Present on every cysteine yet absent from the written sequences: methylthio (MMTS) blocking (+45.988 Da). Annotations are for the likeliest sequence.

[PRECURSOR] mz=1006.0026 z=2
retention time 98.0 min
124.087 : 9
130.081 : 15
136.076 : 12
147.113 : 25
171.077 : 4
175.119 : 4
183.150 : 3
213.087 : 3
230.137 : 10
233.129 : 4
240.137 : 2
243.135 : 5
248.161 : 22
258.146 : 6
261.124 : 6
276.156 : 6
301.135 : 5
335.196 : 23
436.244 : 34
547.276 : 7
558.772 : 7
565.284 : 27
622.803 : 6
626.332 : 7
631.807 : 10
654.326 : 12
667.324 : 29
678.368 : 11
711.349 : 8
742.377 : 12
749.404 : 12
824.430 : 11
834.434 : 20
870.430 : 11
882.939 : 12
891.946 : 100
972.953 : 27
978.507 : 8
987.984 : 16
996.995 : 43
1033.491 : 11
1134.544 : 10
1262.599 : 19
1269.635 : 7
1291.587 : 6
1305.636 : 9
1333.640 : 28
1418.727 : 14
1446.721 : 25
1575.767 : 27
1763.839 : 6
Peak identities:
147.113 → y1+
248.161 → y2+
335.196 → y3+
436.244 → y4+
565.284 → y5+
678.368 → y6+
749.404 → y7+
978.507 → y9+
1269.635 → y11+
834.434 → y14++
891.946 → y15++
742.377 → b6+
870.430 → b7+
1033.491 → b8+
1134.544 → b9+
1262.599 → b10+
631.807 → b10++
1333.640 → b11+
667.324 → b11++
1446.721 → b12+
1575.767 → b13+
1763.839 → b15+
547.276 → y5-H2O+
882.939 → y15-H2O++
558.772 → b9-H2O++
622.803 → b10-H2O++
1418.727 → a12+
996.995 → prec-H2O++
243.135 → int. LE
136.076 → imm Y
Possible identities:
* IDDRLEQYTQAIETSTK, confident, 99%
Modifications: none
Error: +0.0 ppm
Intensity explained: 77%
Backbone bonds with an ion: 13 of 16
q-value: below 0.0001
Order taken from the database: I1-D2, R4-E6

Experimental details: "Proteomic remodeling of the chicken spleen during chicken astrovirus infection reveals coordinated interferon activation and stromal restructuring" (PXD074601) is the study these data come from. Sample from Gallus gallus. Sample conditions: strain: specific-pathogen-free White Leghorn; material: spleen; time: 4 days post-infection. Protease used: trypsin. Acquisition instrument: Q Exactive.